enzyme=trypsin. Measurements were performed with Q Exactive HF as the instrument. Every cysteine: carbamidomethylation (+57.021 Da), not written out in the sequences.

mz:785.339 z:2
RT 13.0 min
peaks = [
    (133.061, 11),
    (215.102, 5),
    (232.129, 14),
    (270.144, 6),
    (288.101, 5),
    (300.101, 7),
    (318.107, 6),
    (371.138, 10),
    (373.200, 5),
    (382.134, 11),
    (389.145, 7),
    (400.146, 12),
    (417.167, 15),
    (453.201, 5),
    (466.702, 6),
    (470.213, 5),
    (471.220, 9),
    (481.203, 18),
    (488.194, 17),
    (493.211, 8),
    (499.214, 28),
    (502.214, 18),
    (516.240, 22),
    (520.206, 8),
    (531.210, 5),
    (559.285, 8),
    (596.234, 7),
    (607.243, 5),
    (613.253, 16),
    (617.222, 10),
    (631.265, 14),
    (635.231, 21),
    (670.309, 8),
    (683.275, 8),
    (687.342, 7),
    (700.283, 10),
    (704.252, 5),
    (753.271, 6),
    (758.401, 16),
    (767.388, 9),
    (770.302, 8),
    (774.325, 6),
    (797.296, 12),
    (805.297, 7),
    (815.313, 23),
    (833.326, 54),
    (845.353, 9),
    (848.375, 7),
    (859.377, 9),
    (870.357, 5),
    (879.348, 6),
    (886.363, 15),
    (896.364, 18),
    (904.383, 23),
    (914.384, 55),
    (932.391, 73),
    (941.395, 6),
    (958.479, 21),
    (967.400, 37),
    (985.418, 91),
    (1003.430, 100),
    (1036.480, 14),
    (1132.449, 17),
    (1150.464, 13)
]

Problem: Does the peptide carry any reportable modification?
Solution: Yes. To be listed: oxidation on M12.

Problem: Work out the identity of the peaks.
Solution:
  133.061 y(1)
  215.102 y(2)-NH3
  232.129 y(2)
  400.146 b(5)-NH3
  417.167 b(5)
  499.214 b(6)-NH3
  516.240 b(6)
  613.253 b(7)-H2O
  631.265 b(7)
  700.283 b(8)-H2O
  815.313 b(9)-H2O
  833.326 b(9)
  914.384 b(10)-H2O
  932.391 b(10)
  985.418 b(11)-H2O
  1003.430 b(11)
  1132.449 b(12)-H2O
  1150.464 b(12)

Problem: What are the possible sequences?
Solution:
* GTGSNVDSDVAM(ox)STVN (99%)

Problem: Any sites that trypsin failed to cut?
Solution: Zero.

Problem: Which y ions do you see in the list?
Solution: y1 and y2.